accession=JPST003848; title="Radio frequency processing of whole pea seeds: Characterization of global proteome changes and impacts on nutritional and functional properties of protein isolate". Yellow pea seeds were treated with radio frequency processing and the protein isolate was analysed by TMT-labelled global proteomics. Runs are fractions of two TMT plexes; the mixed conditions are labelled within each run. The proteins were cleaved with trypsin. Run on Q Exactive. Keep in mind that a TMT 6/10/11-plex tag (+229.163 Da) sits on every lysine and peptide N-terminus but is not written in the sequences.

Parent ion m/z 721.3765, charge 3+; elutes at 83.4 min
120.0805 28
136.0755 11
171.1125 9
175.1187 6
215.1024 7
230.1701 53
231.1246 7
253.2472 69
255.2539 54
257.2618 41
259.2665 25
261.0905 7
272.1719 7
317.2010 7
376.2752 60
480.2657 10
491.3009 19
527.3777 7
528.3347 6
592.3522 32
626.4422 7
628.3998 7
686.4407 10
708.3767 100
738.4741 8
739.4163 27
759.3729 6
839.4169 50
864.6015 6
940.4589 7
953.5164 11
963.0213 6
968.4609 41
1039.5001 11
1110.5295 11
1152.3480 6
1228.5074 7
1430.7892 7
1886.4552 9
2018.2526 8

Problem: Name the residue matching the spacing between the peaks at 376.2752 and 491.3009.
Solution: Taking the difference yields 115.0257, in agreement with aspartate (D), residue mass 115.0269.

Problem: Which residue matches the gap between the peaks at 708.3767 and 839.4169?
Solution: The distance between the peaks is 131.0402, which fits the residue mass of methionine (M), 131.0405.

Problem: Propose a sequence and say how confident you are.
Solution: SYLDMEAAVDVFTDK - 99%

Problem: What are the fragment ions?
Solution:
* 120.0805 = immonium F
* 136.0755 = immonium Y
* 171.1125 = AV internal
* 215.1024 = VD internal
* 230.1701 = whole tag
* 261.0905 = ME internal
* 317.2010 = b_1
* 376.2752 = y_1
* 480.2657 = b_2
* 491.3009 = y_2
* 592.3522 = y_3
* 708.3767 = b_4
* 739.4163 = y_4
* 839.4169 = b_5
* 940.4589 = a_6
* 953.5164 = y_6
* 968.4609 = b_6
* 1039.5001 = b_7
* 1110.5295 = b_8

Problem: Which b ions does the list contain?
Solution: b1, b2, b4, b5, b6, b7 and b8.

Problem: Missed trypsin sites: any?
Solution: No.

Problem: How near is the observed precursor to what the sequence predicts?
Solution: Theoretical m/z 721.3746; mass error +2.7 ppm.

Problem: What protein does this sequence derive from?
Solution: Auxin transport protein BIG (KIW84_036161, A0A9D4Y3L3, Pisum sativum), residues 3163 to 3177; number of other genes with the same peptide: 2.